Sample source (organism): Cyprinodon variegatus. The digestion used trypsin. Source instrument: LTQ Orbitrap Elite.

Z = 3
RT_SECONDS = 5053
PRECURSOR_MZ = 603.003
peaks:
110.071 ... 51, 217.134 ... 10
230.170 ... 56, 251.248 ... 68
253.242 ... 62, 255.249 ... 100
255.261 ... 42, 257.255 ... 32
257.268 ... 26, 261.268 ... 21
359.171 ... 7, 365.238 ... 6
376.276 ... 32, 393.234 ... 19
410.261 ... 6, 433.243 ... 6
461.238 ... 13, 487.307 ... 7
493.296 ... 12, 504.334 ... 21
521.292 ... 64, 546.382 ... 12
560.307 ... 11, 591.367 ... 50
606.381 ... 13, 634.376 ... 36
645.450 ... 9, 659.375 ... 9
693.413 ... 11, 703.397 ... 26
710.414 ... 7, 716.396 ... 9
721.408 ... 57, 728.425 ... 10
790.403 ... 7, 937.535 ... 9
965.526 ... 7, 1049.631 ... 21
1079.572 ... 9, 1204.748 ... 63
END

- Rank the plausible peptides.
  [+229.1629]-YQLSPFNHSQK[+229.1629] (prob. 99%)

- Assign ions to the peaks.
  imm. H = 110.071, intact tag = 230.170, internal-PFN = 359.171, a1 = 365.238, y1 = 376.276, b1 = 393.234, y2-NH3 = 487.307, a2 = 493.296, y2 = 504.334, b2 = 521.292, y3 = 591.367, a3 = 606.381, b3 = 634.376, a4 = 693.413, b4-H2O = 703.397, y4-H2O = 710.414, b4 = 721.408, y4 = 728.425, a6 = 937.535, b6 = 965.526, b7 = 1079.572

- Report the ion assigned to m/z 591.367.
  The ion at m/z 591.367 is y3, corresponding to the last 3 residues (SQK), charge 1+.

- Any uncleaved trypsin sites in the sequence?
  None were missed.